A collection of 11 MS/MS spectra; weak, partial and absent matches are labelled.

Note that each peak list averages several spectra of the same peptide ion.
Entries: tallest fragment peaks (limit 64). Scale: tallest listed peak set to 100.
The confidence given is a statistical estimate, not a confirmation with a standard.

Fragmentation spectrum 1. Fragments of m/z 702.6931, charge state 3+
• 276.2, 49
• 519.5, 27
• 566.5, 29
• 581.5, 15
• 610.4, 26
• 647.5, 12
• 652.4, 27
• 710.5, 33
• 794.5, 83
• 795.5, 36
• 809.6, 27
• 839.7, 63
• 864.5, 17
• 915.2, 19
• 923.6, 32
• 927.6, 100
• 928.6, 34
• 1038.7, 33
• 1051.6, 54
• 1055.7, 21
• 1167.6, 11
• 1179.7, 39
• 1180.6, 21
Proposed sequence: LAMLHEVQEQLNSTHVEK, good, 90%
Mods: none
Elemental formula: C90H148N26O30S
Explained intensity: 76%
Ions assigned: y(2) 276.2, y(9)-H2O++ 519.5, b(5) 566.5, b(10)-H2O++ 581.5, b(7) 794.5, b(7) isotope 795.5, y(14)++ 839.7, y(8) 927.6, y(8) isotope 928.6, y(9)-NH3 1038.7, b(9) 1051.6, y(9) 1055.7, y(10)-NH3 1167.6, b(10) 1179.7, b(10) isotope 1180.6

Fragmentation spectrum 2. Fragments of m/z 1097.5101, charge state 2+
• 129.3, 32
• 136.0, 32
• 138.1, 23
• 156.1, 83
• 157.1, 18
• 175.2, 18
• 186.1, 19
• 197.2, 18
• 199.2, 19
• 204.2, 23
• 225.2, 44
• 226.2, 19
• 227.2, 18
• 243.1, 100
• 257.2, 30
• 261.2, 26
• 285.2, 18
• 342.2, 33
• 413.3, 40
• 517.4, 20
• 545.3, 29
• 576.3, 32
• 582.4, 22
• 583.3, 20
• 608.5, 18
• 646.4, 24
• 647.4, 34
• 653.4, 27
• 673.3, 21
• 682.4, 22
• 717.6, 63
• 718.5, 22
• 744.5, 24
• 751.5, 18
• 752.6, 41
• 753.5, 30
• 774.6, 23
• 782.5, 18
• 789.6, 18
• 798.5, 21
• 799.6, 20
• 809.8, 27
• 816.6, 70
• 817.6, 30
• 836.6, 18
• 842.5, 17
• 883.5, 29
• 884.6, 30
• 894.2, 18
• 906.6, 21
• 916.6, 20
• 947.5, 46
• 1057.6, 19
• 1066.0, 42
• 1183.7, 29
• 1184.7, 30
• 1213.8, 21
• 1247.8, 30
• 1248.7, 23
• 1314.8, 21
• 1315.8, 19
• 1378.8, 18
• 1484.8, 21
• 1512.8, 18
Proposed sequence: LM(+15.99)FHTAVMPDGM(+15.99)ALAYAVSH, firm, 99%
Mods: oxidation on M2 and oxidation on M12
Elemental formula: C97H148N24O28S3
Explained intensity: 45%
Ions assigned: imm. Y 136.0, y(1)-H2O 138.1, y(1) 156.1, y(2)-H2O 225.2, y(2) 243.1, b(2) 261.2, y(3) 342.2, y(4) 413.3, b(4) 545.3, y(5) 576.3, b(5) 646.4, y(6) 647.4, b(12)++ 682.4, b(14)++ 774.6, b(7)-H2O 798.5, b(7) 816.6, b(7) isotope 817.6, y(17)++ 894.2, b(8) 947.5, y(12) 1247.8, y(12) isotope 1248.7, y(13) 1378.8

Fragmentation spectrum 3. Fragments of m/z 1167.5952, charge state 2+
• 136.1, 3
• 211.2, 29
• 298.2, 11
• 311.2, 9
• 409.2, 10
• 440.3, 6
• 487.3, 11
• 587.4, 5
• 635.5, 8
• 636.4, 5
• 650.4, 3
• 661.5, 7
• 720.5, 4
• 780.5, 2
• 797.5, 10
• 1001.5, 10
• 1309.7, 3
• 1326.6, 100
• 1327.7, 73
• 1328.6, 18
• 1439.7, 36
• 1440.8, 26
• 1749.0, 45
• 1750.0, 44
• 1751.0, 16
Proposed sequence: MEPEVPLVIPEVNPEAMANVR, good, 90%
Mods: none
Elemental formula: C102H168N26O32S2
Explained intensity: 73%
Ions assigned: b(4) 487.3, y(6) 661.5, y(13)++ 720.5, y(9) 1001.5, y(12)-NH3 1309.7, y(12) 1326.6, y(12) isotope 1327.7, y(13) 1439.7, y(13) isotope 1440.8, y(16) 1749.0, y(16) isotope 1750.0

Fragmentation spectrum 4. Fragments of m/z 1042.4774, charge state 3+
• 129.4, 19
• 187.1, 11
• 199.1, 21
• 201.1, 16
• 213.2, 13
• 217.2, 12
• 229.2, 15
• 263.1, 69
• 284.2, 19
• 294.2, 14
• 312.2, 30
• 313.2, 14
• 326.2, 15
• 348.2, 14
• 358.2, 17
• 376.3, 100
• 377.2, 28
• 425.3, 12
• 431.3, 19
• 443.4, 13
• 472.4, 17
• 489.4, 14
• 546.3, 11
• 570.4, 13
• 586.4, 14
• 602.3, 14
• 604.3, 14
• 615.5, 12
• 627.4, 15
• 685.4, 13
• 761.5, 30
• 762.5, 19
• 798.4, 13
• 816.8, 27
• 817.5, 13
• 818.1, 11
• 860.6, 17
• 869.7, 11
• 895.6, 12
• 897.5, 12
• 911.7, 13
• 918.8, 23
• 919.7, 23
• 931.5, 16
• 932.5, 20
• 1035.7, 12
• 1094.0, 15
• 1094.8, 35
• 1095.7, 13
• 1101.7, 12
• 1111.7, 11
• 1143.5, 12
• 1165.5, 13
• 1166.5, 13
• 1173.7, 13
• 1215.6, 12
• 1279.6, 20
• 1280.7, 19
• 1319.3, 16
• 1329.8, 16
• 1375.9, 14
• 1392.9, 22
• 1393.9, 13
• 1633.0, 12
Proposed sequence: M(+15.99)DIIDLEDETIDAEILN(+0.98)SM(+15.99)AVTNDHFK, fair, 80% / M(+15.99)DIIDLEDETIDAEILNSM(+15.99)AVTN(+0.98)DHFK, speculative, 20%
The fragments leave the site open.
Ions assigned under the best match: b(2) 263.1, y(2) 294.2, a(3) 348.2, b(3)-H2O 358.2, b(3) 376.3, b(3) isotope 377.2, y(3) 431.3, b(4) 489.4, y(4) 546.3, b(5)-H2O 586.4, b(5) 604.3, y(6) 761.5, y(6) isotope 762.5, y(7) 860.6, y(16)++ 911.7, y(8) 931.5, y(11) 1280.7, y(23)++ 1319.3, y(24)++ 1375.9

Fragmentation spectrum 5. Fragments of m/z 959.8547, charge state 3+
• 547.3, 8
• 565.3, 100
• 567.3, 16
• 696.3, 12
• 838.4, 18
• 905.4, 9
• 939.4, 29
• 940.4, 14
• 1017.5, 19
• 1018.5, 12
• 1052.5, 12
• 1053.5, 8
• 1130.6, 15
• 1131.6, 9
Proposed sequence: LFITSQVDILPILNEEITSSVPYTGK, tentative, 60%
Ions assigned: y(5)-H2O 547.3, y(5) 565.3, y(8) 838.4, y(9) 939.4, y(9) isotope 940.4, b(9) 1017.5, b(9) isotope 1018.5, y(10) 1052.5, y(10) isotope 1053.5, b(10) 1130.6, b(10) isotope 1131.6

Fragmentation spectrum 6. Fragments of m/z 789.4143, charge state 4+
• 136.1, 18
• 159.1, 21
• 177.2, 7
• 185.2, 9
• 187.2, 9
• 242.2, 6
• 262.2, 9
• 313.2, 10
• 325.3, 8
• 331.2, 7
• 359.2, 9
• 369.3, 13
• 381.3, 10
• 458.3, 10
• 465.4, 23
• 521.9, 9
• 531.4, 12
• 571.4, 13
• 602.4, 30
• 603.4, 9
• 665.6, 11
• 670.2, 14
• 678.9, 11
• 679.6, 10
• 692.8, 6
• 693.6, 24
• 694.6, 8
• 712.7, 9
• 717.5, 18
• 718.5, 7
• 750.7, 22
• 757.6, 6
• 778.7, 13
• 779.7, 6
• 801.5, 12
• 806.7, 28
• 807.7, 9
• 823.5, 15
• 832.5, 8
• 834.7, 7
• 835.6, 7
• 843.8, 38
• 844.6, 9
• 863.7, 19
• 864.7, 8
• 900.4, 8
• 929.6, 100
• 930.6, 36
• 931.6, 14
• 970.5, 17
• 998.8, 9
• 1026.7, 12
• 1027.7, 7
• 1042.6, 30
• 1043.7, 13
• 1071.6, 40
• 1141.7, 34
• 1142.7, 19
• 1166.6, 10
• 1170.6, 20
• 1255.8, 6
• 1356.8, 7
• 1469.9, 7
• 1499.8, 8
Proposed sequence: LVRPGGLIGYDNTLWN(+0.98)GSVVLPDDAPMRK, firm, 99%
Mods: deamidation on N16
Elemental formula: C141H224N38O42S
Explained intensity: 70%
Ions assigned: imm. Y 136.1, imm. W 159.1, a(2) or b(3)++ 185.2, b(5)++ 262.2, y(6)++ 359.2, b(3) 369.3, y(8)++ 465.4, y(9)++ 521.9, y(4) 531.4, b(11)++ or y(10)++ 571.4, y(5) 602.4, y(5) isotope 603.4, a(7) 665.6, b(13)++ 678.9, y(13)++ 692.8, b(7) 693.6, b(7) isotope 694.6, y(6) 717.5, y(6) isotope 718.5, y(14)++ 750.7, a(8) 778.7, b(8) 806.7, b(8) isotope 807.7, y(7) 832.5, y(15)-H2O++ 834.7, y(15)++ 843.8, b(9) 863.7, b(9) isotope 864.7, y(16)++ 900.4, y(8) 929.6, y(8) isotope 930.6, b(10) 1026.7, b(10) isotope 1027.7, y(9) 1042.6, y(9) isotope 1043.7, y(10) or b(11) 1141.7, b(12) 1255.8, b(13) 1356.8, b(14) 1469.9, y(14) 1499.8

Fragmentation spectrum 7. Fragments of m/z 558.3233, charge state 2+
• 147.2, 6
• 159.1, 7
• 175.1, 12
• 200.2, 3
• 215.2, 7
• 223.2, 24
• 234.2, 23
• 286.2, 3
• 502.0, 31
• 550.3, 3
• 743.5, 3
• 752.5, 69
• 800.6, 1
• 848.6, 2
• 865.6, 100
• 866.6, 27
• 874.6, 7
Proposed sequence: LHLGYMLIR, firm, 99%
Mods: none
Elemental formula: C52H86N14O11S
Explained intensity: 88%
Ions assigned: y(1) 175.1, a(2) 223.2, b(2)-NH3 234.2, y(8)++ 502.0, y(6) 752.5, a(7) 800.6, y(7)-NH3 848.6, y(7) 865.6, y(7) isotope 866.6

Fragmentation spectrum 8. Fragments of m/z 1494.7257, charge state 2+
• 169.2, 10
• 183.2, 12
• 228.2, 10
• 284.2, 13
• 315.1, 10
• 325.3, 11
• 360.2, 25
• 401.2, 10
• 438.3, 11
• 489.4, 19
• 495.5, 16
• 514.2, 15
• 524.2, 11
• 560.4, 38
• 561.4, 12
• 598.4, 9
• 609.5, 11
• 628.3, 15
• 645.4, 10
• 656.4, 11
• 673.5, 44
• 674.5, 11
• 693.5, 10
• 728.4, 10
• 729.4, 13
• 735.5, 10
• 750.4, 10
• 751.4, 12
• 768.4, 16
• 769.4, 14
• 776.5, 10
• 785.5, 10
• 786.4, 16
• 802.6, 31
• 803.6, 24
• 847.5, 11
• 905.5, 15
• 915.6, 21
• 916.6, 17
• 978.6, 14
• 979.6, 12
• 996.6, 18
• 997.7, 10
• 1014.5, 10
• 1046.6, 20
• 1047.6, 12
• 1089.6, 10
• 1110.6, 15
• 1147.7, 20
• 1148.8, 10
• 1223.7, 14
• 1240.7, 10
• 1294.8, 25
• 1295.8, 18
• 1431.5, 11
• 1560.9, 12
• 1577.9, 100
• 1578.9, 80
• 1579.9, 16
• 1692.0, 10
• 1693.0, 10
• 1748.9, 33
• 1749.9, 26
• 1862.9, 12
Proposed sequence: LMN(+0.98)GNNTGPINLGNPGEFTMLELAENVK, good, 90% / LMNGN(+0.98)NTGPINLGNPGEFTMLELAENVK, speculative, 5%
The fragments leave the site open.
Mods: deamidation on N3
Elemental formula: C128H206N34O44S2
Explained intensity: 68%
Ions assigned under the best match: y(2)-H2O or b(2)-NH3 228.2, b(3) or y(3) 360.2, y(4) 489.4, b(5)-NH3 514.2, y(5) 560.4, y(5) isotope 561.4, b(6)-NH3 628.3, b(6) 645.4, y(6)-NH3 656.4, y(6) 673.5, y(6) isotope 674.5, b(7)-H2O 728.4, b(7)-NH3 729.4, y(7)-NH3 or b(8)-H2O 785.5, b(8)-NH3 786.4, y(7) 802.6, y(8) 915.6, b(10)-NH3 996.6, b(10)-NH3 isotope 997.7, y(9) 1046.6, y(9) isotope 1047.6, b(11)-NH3 1110.6, y(10) 1147.7, y(10) isotope 1148.8, b(12)-NH3 1223.7, b(12) 1240.7, y(11) 1294.8, y(11) isotope 1295.8, y(14)-NH3 1560.9, y(14) 1577.9, y(14) isotope 1578.9, y(15) 1692.0, y(15) isotope 1693.0, y(16) 1748.9, y(16) isotope 1749.9

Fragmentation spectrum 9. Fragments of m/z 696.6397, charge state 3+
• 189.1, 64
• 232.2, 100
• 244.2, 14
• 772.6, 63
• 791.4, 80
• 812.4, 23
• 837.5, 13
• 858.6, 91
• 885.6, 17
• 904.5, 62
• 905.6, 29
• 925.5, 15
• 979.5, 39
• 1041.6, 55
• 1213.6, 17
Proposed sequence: MGLAGDGSADTAHLSNNEN(+0.98)GR, fair, 75% / MGLAGDGSADTAHLSNN(+0.98)ENGR, speculative, 5% / MGLAGDGSADTAHLSN(+0.98)NENGR, speculative, 5%
The fragments leave the site open.
Ions assigned under the best match: b(2) 189.1, y(2) 232.2, y(15)++ 772.6, y(7) 791.4, y(17)++ 858.6, y(8) 904.5, y(8) isotope 905.6, y(9) 1041.6, y(11) 1213.6

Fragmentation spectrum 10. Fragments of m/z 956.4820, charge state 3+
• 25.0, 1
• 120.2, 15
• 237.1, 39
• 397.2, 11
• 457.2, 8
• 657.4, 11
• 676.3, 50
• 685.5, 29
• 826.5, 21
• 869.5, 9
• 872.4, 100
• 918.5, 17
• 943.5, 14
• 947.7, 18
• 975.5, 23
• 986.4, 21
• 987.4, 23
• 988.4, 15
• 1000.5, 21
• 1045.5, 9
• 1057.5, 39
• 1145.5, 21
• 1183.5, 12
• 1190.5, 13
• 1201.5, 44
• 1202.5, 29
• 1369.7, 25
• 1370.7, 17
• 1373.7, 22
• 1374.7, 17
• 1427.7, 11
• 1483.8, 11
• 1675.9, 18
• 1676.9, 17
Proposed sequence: MTVTQLAAAGSAGGPAGGPAGSGGAPVSDVSLR, good, 90%
Mods: none
Elemental formula: C119H199N37O43S
Explained intensity: 62%
Ions assigned: y(4)-NH3 457.2, b(15)++ or b(6)-NH3 657.4, y(6) 676.3, y(15)++ 685.5, y(19)++ 826.5, b(9)-H2O 869.5, y(8) 872.4, y(9) 943.5, y(10) 1000.5, y(11) 1057.5, y(28)-NH3++ or y(28)-H2O++ 1145.5, y(13)-H2O 1183.5, y(13) 1201.5, y(13) isotope 1202.5, y(15) 1369.7, y(15) isotope 1370.7, y(17) 1483.8

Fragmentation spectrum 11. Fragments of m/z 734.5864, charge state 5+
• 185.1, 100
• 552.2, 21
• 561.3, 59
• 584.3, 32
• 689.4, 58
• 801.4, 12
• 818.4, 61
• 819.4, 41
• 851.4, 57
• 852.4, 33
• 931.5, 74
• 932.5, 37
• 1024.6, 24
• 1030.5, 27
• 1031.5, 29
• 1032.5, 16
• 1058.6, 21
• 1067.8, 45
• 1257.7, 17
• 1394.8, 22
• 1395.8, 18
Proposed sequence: LVSFHPVAPTQ(+0.98)GAQTSTSEVHVHNLVIEQSLVSR, speculative, 35% / LVSFHPVAPTQGAQ(+0.98)TSTSEVHVHNLVIEQSLVSR, speculative, 25% / LVSFHPVAPTQGAQTSTSEVHVHN(+0.98)LVIEQSLVSR, speculative, 25%
The fragments leave the site open.
Ions assigned under the best match: a(2) 185.1, y(5) 561.3, b(5) 584.3, y(6) 689.4, y(7)-NH3 801.4, y(7) 818.4, y(7) isotope 819.4, b(8) 851.4, b(8) isotope 852.4, y(8) 931.5, y(8) isotope 932.5, y(9) 1030.5, b(10)-H2O 1031.5, b(10)-H2O isotope 1032.5, y(19)-H2O++ 1058.6, y(19)++ 1067.8, y(11) 1257.7, y(12) 1394.8, y(12) isotope 1395.8

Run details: Organism of origin: Zea mays. MS2 fragmentation method: HCD. Low-resolution MS/MS; allow 0.5 m/z on fragment masses.